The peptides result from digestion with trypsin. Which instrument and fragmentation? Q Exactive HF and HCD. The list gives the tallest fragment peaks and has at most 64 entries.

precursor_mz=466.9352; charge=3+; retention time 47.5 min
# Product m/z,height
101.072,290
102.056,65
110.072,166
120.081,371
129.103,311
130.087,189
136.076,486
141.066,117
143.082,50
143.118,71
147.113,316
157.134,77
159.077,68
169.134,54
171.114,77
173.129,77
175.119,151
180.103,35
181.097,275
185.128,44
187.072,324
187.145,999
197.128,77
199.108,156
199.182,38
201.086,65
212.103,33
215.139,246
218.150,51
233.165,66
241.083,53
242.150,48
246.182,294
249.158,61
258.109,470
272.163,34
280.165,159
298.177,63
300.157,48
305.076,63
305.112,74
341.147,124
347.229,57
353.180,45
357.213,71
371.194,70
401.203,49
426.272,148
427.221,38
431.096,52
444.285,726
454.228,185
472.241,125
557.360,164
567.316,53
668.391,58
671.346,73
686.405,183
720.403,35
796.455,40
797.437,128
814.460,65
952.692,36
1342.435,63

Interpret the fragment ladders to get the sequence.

Precursor m/z 466.9352, charge 3+, neutral mass 1397.784 Da.

We read the y series from the C-terminus, starting from water plus a proton (19.018):
y1 147.113: +128.095 = K
y2 246.182: +99.069 = V
y3 347.229: +101.047 = T
y4 444.285: +97.056 = P
y5 557.360: +113.075 = L/I
y6 686.405: +129.045 = E
y7 814.460: +128.055 = Q
Last y ion to whole peptide (MH+): 584.33 = unidentified residues

b series, reading in from the N-terminus, initial value a proton (1.007):
b2 215.139: +214.132 = maybe L/I + T; order not shown
b3 272.163: +57.024 = G
b4 401.203: +129.040 = E
b5 472.241: +71.038 = A

Joining the ladders at b 472.241 and y 814.460: 113.10 = L/I

Reading, N- to C-terminus: {214.132}GEALQELPTVK (unresolved stretches are given as masses). Read L as L or I.

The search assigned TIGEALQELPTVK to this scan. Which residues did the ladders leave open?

The gap of 214.132 is TI, calculated 214.132.
Calculated mass 1397.777 Da; observed 1397.784 Da.

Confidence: firm, 99%
Interpreted peaks:
147.113 → y1
246.182 → y2
347.229 → y3
444.285 → y4
557.360 → y5
686.405 → y6
814.460 → y7
215.139 → b2
272.163 → b3
401.203 → b4
472.241 → b5
129.103 → y1-H2O
130.087 → y1-NH3
426.272 → y4-H2O
668.391 → y6-H2O
796.455 → y7-H2O
797.437 → y7-NH3
197.128 → b2-H2O
454.228 → b5-H2O
567.316 → b6-H2O
187.145 → a2
143.118 → IG-CO internal
157.134 → AL-CO internal
159.077 → GE-CO internal
171.114 → IG internal
181.097 → PT-H2O internal
185.128 → AL internal
187.072 → GE internal
199.108 → PT internal
201.086 → EA internal
242.150 → LQ internal
258.109 → QE internal
280.165 → PTV-H2O internal
298.177 → PTV internal
300.157 → IGE internal
353.180 → LQE-H2O internal
371.194 → LQE internal
101.072 → immonium Q
102.056 → immonium E